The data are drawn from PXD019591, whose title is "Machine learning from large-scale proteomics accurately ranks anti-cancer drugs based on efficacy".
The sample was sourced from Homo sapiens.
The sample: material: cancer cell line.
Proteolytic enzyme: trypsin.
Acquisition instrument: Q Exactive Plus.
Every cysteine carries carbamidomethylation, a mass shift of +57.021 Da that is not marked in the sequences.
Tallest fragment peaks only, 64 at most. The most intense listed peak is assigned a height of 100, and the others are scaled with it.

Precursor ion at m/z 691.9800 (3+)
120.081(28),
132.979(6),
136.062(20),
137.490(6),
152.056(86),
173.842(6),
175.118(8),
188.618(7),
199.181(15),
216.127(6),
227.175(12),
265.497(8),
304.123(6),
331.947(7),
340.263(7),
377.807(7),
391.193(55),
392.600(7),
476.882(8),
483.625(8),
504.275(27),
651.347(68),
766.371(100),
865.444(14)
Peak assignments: {"y1": 175.118, "y3": 391.193, "y4": 504.275, "y5": 651.347, "y6": 766.371, "y7": 865.444, "b2": 227.175, "b3": 340.263, "a2": 199.181, "Imm-F": 120.081}
Best hit: LLLAEDS(+79.97)EEEVDFLSER (prob. 99%)
Chemical formula: C86H137N20O37P
Intensity explained: 64%
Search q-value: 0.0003
Protein match: Mediator of DNA damage checkpoint protein 1 (MDC1, Q14676)
Species: Homo sapiens
Observed mass: 2072.918 Da
Residues the ladder does not order: A4-E10, S15-E16